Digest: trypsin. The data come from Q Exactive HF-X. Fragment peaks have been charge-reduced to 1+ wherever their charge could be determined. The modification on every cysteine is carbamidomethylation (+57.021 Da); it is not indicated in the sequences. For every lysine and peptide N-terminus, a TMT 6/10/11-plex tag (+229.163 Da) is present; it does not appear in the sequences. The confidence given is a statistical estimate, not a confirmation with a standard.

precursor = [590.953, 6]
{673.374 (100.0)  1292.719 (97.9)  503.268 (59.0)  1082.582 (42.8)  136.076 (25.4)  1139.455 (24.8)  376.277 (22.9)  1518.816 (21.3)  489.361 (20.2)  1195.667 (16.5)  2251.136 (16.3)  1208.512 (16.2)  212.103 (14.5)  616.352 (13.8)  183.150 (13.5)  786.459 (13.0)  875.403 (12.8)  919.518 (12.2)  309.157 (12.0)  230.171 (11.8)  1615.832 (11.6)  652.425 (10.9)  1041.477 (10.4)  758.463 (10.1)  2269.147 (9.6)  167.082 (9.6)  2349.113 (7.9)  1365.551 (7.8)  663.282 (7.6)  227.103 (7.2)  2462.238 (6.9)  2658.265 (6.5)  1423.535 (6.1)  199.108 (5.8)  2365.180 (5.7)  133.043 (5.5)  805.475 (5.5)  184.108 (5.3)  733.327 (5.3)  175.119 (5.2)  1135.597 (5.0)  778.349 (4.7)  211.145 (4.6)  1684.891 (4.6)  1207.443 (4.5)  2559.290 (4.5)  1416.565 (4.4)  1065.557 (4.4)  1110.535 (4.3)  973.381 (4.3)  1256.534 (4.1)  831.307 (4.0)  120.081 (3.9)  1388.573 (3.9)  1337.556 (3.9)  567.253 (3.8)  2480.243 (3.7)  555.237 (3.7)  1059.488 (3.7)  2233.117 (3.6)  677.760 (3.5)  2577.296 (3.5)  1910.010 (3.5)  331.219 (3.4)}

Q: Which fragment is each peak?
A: y1 at 175.12, y5 at 805.48, y6 at 919.52, y7 at 1082.58, y8 at 1195.67, y9 at 1292.72, y11 at 1518.82, b1 at 331.22, b3 at 503.27, b4 at 616.35, b5 at 673.37, b6 at 786.46, y7-NH3 at 1065.56, y13-H3PO4 at 1684.89, y18-H3PO4 at 2349.11, a6 at 758.46, int IP-CO at 183.15, int PN-CO at 184.11, int PE-CO at 199.11, int IP at 211.15, int PN at 212.10, int PE at 227.10, int PPN at 309.16, imm(Y) at 136.08, tag ion at 230.17

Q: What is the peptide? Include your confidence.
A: TGDLGIPPNPEDRS(+79.97)PS(+79.97)PEPIYNSEGKR
How sure: 99%
Other contenders: none close

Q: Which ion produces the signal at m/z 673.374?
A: Peak at m/z 673.374, assigned b5: the first 5 residues (TGDLG), charge 1+.